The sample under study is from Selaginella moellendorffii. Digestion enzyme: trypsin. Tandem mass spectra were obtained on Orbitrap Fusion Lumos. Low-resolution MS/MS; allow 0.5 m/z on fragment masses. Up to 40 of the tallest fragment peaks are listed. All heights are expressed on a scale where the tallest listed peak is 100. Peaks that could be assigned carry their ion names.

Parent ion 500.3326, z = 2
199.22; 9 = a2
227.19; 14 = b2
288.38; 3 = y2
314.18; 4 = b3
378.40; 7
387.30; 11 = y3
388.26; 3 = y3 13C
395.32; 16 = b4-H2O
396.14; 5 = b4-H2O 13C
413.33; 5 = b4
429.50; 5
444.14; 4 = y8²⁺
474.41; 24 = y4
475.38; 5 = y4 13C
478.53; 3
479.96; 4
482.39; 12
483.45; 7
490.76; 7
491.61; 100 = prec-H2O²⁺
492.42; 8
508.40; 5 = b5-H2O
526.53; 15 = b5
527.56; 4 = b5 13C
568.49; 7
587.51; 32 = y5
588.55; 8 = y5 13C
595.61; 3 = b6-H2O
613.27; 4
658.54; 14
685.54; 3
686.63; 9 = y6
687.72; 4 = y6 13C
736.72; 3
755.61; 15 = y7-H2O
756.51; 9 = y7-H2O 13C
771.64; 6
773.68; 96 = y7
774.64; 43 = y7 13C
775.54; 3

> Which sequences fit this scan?
LLSVLSVIR, 99%

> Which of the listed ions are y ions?
y2, y3, y4, y5, y6, y7 and y8.

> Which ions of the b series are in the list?
b2, b3, b4 and b5.

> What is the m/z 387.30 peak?
The peak at m/z 387.30 is y3: the last 3 residues (VIR), charge 1+.